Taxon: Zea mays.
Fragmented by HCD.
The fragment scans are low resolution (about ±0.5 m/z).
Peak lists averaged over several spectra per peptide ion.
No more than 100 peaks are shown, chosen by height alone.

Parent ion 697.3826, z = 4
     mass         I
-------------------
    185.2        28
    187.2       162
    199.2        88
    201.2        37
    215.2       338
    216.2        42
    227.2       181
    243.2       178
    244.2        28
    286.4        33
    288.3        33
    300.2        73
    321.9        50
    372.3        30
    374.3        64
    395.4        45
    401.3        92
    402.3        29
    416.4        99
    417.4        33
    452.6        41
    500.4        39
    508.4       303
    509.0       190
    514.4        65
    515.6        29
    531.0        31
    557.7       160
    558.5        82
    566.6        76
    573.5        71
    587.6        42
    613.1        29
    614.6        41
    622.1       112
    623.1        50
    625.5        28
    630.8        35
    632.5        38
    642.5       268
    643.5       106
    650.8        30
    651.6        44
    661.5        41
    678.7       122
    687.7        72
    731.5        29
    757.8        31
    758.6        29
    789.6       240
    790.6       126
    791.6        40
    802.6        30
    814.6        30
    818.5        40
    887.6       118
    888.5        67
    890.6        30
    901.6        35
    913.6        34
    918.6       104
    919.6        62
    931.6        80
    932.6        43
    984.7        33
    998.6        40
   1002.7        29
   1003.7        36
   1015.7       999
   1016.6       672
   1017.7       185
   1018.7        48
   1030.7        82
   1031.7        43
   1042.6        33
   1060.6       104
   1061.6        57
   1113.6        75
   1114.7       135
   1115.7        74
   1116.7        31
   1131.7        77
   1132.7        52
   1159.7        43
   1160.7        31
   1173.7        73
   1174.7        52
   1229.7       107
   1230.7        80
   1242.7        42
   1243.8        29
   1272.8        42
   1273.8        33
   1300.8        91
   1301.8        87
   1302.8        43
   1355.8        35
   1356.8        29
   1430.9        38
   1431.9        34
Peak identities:
215.2 a2
243.2 b2
372.3 b3
401.3 a4
416.4 y3
508.4 y8²⁺
625.5 y5-NH3
642.5 y5
643.5 y5 iso1
678.7 b14-H2O²⁺
789.6 y6
790.6 y6 iso1
890.6 b9
901.6 y7-NH3
918.6 y7
919.6 y7 iso1
998.6 y8-NH3
1003.7 b10
1015.7 y8
1016.6 y8 iso1
1042.6 b11-H2O
1060.6 b11
1061.6 b11 iso1
1114.7 y9
1115.7 y9 iso1
1173.7 b12
1174.7 b12 iso1
1229.7 y10
1230.7 y10 iso1
1242.7 b24²⁺
1300.8 y11
1301.8 y11 iso1
1355.8 b14-H2O
1356.8 b14-H2O iso1
Interpretation: IEEGLGPHGLGIVTIADVPEFPELRK
Estimated confidence: 99%
Next best: none
PTMs: none
Matched intensity: 57%